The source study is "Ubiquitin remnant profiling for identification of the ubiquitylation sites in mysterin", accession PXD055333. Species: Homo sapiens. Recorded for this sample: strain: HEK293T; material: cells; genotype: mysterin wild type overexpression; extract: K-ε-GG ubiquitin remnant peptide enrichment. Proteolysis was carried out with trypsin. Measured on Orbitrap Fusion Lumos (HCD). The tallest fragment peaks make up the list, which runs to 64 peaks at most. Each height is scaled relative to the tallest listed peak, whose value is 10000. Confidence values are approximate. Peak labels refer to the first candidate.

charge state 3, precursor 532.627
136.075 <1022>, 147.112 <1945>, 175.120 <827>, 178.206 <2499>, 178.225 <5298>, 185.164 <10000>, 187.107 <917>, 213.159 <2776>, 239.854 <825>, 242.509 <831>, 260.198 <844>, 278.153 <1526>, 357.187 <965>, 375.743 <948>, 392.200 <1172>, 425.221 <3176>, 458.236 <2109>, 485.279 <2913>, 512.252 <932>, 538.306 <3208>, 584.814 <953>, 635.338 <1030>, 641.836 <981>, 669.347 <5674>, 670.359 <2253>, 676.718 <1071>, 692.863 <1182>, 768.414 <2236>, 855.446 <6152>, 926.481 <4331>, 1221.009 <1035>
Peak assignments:
y1 147.112
a2 185.164
internal SV 187.107
b2 213.159
y2 278.153
internal NK[+114.0429] 357.187
internal MLF 392.200
y3 425.221
internal TNK[+114.0429] 458.236
y4 538.306
y9 2+ 584.814
y10 2+ 641.836
y5 669.347
y6 768.414
y7 855.446
y8 926.481
Assignment: VLTNK[+114.0429]ASVMLFMK (confidence 99%)
Modified residues: a diglycine remnant of ubiquitin on K5
Intensity explained: 67%
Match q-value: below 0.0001
Protein match: Glutaredoxin-3 (GLRX3, O76003)
Location: 241-253
Taxon: Homo sapiens